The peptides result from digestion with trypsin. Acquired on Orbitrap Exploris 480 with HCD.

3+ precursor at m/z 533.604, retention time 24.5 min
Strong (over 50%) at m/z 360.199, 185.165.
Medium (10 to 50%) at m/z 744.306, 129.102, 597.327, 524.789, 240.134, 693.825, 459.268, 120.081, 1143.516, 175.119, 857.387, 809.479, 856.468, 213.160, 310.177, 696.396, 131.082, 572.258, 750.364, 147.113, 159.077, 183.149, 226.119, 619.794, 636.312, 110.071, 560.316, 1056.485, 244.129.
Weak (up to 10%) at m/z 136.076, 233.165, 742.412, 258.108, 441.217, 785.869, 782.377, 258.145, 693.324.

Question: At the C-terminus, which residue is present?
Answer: Lysine (K).

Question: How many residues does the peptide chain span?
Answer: Peptide length = 14 residues.

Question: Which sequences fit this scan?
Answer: VIDKSAQLGDMMYK
Certainty: high, 99%

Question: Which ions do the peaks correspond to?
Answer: 129.102 is y1-H2O+, 136.076 is immonium Y, 147.113 is y1+, 185.165 is a2+, 213.160 is b2+, 244.129 is int DK, 310.177 is y2+, 441.217 is y3+, 572.258 is y4+, 597.327 is b6-NH3+, 636.312 is y11++, 693.825 is y12++, 742.412 is b7+, 744.306 is y6+, 750.364 is y13++, 857.387 is y7+, 1056.485 is y9+, 1143.516 is y10+
Another precursor seems to contribute: GTVLFTTHDHEFANTVANR/4 at m/z 533.27, with 159.077 is b2+, 175.119 is y1+, 258.145 is b3+, 360.199 is y3+, 459.268 is y4+, 560.316 is y5+